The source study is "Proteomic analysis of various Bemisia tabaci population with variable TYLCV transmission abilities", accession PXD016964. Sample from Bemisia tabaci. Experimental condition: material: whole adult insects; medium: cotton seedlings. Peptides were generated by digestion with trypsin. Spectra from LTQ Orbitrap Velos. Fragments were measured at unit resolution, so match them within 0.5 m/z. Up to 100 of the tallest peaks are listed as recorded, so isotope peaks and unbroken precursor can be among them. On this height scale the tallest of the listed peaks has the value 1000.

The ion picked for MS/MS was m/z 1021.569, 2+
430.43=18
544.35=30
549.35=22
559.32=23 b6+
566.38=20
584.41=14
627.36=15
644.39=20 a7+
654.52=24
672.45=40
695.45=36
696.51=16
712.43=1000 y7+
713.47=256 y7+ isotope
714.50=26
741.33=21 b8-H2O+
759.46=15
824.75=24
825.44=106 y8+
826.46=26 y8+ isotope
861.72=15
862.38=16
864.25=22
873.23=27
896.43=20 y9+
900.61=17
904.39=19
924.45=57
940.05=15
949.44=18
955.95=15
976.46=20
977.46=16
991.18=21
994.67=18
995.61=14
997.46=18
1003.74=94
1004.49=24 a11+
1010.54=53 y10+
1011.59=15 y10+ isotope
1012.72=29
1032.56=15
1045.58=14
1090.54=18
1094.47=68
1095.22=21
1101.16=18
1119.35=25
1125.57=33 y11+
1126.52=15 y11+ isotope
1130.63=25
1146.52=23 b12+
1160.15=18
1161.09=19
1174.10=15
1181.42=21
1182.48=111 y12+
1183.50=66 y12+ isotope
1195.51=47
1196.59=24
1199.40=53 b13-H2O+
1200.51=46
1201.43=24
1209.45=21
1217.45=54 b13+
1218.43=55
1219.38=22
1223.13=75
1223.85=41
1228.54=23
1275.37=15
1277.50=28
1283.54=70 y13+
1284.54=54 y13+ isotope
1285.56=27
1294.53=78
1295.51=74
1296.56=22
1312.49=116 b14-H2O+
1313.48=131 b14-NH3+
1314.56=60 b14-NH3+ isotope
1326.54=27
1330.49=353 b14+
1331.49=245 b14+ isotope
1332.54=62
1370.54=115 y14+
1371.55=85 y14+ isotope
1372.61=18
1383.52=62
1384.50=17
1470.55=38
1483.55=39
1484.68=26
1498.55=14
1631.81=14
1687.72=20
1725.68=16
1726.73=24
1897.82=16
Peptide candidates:
#1 LGALGFLSTGDNAIPANLGLK	99%
Modified residues: none
Chemical formula: C92H152N24O28
Monoisotopic mass: 2041.1208 Da
Matched intensity: 61%
Observed mass: 2041.123 Da